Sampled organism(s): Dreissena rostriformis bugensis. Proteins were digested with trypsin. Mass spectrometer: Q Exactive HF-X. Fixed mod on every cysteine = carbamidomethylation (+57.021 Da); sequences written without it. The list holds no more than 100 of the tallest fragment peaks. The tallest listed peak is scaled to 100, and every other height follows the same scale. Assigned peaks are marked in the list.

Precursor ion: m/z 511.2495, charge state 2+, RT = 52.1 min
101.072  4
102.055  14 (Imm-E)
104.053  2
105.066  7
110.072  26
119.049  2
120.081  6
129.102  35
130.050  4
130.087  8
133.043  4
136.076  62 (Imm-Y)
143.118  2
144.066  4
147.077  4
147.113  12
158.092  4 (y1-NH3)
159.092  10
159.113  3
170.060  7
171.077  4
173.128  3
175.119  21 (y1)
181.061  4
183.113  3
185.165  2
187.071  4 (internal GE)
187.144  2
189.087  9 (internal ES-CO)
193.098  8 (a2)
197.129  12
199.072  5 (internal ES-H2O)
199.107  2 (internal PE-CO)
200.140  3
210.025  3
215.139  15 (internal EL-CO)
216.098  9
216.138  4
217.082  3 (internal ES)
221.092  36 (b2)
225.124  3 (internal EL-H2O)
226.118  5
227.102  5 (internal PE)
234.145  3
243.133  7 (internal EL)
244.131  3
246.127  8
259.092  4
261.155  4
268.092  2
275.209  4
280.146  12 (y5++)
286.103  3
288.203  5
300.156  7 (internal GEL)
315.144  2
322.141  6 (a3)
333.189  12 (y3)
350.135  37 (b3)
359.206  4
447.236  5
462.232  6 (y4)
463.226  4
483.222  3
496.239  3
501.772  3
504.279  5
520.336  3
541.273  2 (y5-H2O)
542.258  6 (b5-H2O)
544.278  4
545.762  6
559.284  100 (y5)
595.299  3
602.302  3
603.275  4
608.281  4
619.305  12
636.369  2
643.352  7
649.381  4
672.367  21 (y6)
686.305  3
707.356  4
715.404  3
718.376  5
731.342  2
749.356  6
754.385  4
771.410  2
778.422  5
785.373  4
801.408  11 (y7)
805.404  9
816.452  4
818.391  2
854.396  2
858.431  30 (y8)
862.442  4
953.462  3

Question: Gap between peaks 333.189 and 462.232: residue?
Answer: Gap of 129.043 observed, consistent with residue mass 129.043 for glutamate (E).

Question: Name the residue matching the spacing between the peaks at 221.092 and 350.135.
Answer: That is a gap of 129.043, so it matches glutamate (E) (residue mass 129.043).

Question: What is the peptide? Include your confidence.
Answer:
#1 YGELPESAR, 99%